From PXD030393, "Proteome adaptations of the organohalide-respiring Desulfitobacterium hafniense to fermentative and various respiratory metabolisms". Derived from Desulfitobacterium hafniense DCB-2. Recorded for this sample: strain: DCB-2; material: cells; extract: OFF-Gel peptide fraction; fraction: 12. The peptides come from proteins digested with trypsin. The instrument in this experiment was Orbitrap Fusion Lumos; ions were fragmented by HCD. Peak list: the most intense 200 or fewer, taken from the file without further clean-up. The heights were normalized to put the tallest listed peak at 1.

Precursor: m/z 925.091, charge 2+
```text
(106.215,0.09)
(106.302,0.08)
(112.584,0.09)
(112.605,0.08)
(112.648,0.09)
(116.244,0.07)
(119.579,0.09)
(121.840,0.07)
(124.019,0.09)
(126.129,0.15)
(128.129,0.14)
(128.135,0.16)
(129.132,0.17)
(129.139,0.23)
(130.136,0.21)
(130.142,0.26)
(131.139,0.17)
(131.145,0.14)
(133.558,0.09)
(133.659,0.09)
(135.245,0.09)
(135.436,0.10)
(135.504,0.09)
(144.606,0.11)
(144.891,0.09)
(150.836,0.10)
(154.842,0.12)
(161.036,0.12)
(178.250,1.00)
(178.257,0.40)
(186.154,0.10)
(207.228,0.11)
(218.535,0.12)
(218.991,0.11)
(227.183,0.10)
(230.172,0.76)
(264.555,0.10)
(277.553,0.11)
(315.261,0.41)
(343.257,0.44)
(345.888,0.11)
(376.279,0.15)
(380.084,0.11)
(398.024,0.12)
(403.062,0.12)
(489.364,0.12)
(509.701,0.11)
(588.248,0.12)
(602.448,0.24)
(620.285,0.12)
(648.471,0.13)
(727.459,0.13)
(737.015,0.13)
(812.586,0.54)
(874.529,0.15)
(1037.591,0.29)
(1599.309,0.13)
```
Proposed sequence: [TMT6plex]-LPSVTFYPIILK[TMT6plex]
Estimated confidence: 0.99
PTMs: a TMT 6/10/11-plex tag on the N-terminus and a TMT 6/10/11-plex tag on K12; Calculated mass: 1848.1530 Da; Explained intensity: 49%; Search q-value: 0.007; From protein: Pentapeptide repeat protein (Dhaf_4656, B8FXQ2); Location: 298-309; Species: Desulfitobacterium hafniense
Matched peaks:
reporter: 126.129
reporter: 128.129
reporter: 128.135
reporter: 129.132
reporter: 129.139
reporter: 130.136
reporter: 130.142
reporter: 131.139
reporter: 131.145
tag ion: 230.172
a1: 315.261
b1: 343.257
y1: 376.279
y2: 489.364
y3: 602.448
b5: 727.459
y5: 812.586
b6: 874.529
b7: 1037.591